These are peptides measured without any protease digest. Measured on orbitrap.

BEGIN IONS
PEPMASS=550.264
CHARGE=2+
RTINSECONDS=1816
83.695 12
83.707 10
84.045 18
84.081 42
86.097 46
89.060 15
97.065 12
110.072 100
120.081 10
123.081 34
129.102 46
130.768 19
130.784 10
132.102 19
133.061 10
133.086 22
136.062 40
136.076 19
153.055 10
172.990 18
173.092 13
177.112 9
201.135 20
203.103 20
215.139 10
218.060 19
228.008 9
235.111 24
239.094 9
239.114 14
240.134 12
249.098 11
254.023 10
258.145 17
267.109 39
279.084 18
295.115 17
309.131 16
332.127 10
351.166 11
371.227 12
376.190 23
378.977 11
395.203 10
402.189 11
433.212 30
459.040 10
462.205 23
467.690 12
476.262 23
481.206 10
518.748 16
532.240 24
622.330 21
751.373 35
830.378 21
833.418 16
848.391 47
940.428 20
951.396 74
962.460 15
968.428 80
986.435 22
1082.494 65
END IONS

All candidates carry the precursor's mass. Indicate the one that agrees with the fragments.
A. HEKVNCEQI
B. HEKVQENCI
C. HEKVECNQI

HEKVQENCI, candidate B.

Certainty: 0.99
What each peak is: 132.10 = y1 +I, 235.11 = y2 +C, 833.42 = y7, 962.46 = y8 +E, 267.11 = b2 +HE, 395.20 = b3 +K, 622.33 = b5 +VQ, 751.37 = b6 +E, 376.19 = b6++, 433.21 = b7++ +N, 968.43 = b8 +C, 332.13 = y3-NH3, 249.10 = b2-H2O, 476.26 = b4-H2O, 848.39 = b7-NH3, 951.40 = b8-NH3, 239.11 = a2, 940.43 = a8, 218.06 = NC internal, 240.13 = EK-H2O internal, 258.15 = EK internal, 84.05 = imm. E-H2O, 84.08 = imm. K-NH3, 86.10 = imm. L/I, 110.07 = imm. H